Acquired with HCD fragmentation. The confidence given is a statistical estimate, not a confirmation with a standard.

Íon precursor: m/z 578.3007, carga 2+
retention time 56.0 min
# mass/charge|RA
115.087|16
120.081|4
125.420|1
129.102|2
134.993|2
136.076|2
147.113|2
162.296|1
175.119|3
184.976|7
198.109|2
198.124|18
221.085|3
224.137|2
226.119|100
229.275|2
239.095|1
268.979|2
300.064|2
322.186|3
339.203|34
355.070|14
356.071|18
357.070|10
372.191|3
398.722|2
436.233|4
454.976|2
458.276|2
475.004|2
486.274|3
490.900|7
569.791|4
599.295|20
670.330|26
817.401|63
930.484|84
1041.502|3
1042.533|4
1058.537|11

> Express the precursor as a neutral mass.
Evaluating 2 × (m/z − 1.00728) gives 1154.587 Da.

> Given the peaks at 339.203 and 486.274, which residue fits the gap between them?
The difference is 147.071, which corresponds to phenylalanine (F), residue mass 147.068.

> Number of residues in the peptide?
9 residues long.

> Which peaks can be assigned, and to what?
y(1)	175.119
y(2)	322.186
y(3)	436.233
y(4)	599.295
y(5)	670.330
y(6)	817.401
y(7)	930.484
y(8)	1058.537
b(2)	226.119
b(3)	339.203
b(4)	486.274
a(2)	198.124
a(4)	458.276
precursor-NH3 2+	569.791
immonium F	120.081
immonium Y	136.076

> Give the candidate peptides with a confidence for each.
PQLFAYNFR, probability 0.99

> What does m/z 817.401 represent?
The peak at m/z 817.401 belongs to y(6), i.e. the last 6 residues (FAYNFR), charge 1+.